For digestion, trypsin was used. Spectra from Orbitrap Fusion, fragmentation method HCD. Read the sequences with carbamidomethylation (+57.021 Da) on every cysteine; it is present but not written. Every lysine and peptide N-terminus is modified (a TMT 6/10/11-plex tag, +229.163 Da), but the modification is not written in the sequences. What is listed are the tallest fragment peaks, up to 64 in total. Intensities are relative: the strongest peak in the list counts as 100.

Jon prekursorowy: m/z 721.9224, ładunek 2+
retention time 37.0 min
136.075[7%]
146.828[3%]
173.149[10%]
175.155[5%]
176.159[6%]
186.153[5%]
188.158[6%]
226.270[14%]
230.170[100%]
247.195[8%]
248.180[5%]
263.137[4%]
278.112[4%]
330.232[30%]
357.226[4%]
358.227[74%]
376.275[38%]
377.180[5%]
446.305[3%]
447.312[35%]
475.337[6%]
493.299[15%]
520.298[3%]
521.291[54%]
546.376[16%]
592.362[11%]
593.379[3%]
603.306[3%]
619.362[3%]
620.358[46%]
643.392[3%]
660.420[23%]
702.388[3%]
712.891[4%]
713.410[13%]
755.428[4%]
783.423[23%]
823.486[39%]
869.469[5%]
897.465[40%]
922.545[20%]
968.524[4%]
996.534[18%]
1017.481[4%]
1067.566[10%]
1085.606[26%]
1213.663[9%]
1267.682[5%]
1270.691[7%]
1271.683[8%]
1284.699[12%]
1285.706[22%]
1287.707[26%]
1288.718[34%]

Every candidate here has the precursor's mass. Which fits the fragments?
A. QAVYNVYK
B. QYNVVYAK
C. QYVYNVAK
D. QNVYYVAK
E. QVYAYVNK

C fits best.

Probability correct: 0.99
Labelled peaks: 230.170 intact tag | 358.227 b1+ | 521.291 b2+ | 620.358 b3+ | 897.465 b5+ | 823.486 y5+ | 376.275 y1+ | 447.312 y2+ | 330.232 a1+ | 1085.606 y7+ | 783.423 b4+ | 660.420 y4+ | 922.545 y6+ | 996.534 b6+ | 546.376 y3+ | 493.299 a2+ | 713.410 parent-NH3++ | 592.362 a3+ | 1067.566 b7+ | 136.075 immonium Y | 377.180 internal-VYN | 869.469 a5+ | 263.137 internal-YV | 755.428 a4+ | 278.112 internal-YN | 643.392 y4-NH3+